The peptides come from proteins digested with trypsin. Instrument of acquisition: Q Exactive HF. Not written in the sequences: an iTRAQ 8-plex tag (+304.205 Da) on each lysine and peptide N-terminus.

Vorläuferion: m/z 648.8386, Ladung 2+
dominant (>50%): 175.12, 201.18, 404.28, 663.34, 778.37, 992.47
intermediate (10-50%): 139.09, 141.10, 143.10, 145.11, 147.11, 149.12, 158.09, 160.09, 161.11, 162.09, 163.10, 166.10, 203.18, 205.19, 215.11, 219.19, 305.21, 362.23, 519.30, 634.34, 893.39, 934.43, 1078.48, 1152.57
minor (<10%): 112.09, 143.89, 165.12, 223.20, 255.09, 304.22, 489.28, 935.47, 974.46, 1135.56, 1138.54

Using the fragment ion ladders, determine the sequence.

With m/z 648.8386 and charge 2+, the precursor has a neutral mass of 1295.663 Da.

Here is the y series, read from the C-terminus and starting from water plus a proton (19.018):
y1 175.12: +156.10 = R
y(n) 489.28: +314.16 = an open gap
y(n) 663.34: +174.06 = possibly A + C, or S + S (order not shown)
y(n) 778.37: +115.03 = D
y(n) 893.39: +115.02 = D
From the last y ion to the intact peptide (MH+): 403.28 = V with the terminal +304.21

Reading from the N-terminal end, the b series starts at a proton (1.007):
b1 404.28: +403.27 = V with the terminal +304.21
b2 519.30: +115.02 = D
b3 634.34: +115.04 = D

Reading, N- to C-terminus: VDD[174.06 Da][314.16 Da]R (unresolved stretches are given as masses).

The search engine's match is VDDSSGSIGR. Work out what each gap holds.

SS accounts for the 174.06 gap (calc. 174.064).
GSIG accounts for the 314.16 gap (calc. 314.159).
Calculated mass 1295.662 Da; observed 1295.663 Da.

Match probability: 99%
Ion assignments:
112.09 → immonium R-NH3
158.09 → y1-NH3
175.12 → y1
215.11 → y2-NH3
305.21 → cleaved tag
404.28 → b1
489.28 → y5
519.30 → b2
634.34 → b3
663.34 → y7
778.37 → y8
893.39 → y9
934.43 → b7-H2O